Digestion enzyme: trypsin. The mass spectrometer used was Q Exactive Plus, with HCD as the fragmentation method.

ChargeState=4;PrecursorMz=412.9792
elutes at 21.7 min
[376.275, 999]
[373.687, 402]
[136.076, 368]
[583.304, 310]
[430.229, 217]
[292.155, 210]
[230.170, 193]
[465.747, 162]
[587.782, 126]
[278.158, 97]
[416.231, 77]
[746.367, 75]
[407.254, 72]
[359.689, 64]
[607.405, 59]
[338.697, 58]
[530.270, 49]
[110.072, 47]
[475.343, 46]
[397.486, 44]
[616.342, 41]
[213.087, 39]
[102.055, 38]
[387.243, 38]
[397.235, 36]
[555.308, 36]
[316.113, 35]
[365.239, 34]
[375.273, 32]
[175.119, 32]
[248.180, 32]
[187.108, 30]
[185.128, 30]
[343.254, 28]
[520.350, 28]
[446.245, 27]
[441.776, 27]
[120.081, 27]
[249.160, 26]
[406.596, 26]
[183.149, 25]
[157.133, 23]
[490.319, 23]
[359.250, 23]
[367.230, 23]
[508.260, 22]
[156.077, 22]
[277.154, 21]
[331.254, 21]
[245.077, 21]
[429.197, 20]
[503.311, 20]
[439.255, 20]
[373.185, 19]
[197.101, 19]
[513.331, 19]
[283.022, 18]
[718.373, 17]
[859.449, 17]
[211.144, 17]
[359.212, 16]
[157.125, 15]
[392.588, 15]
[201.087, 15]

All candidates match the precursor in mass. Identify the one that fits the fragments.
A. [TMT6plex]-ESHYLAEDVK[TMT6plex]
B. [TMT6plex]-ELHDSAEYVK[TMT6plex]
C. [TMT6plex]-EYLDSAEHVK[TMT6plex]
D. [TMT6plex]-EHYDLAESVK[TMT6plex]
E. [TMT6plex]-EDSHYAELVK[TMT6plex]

The answer is [TMT6plex]-ESHYLAEDVK[TMT6plex], option A. Looking at matched b and y ions, we get 13 for A, 4 for B, 4 for C, 4 for D and 4 for E.

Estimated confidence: almost certain
What each peak is: 376.28 y1 | 373.69 b4++ | 136.08 immonium Y | 583.30 b3 | 430.23 b5++ | 292.16 b3++ | 230.17 cleaved tag | 465.75 b6++ | 587.78 b8++ | 746.37 b4 | 530.27 b7++ | 110.07 immonium H | 475.34 y2 | 102.06 immonium E | 555.31 a3 | 316.11 int AED | 185.13 int LA | 446.25 b2 | 249.16 int YL-CO | 157.13 int LA-CO | 359.25 y1-NH3 | 277.15 int YL | 245.08 int ED | 429.20 int LAED | 718.37 a4 | 859.45 b5 | 359.21 b1 | 201.09 int AE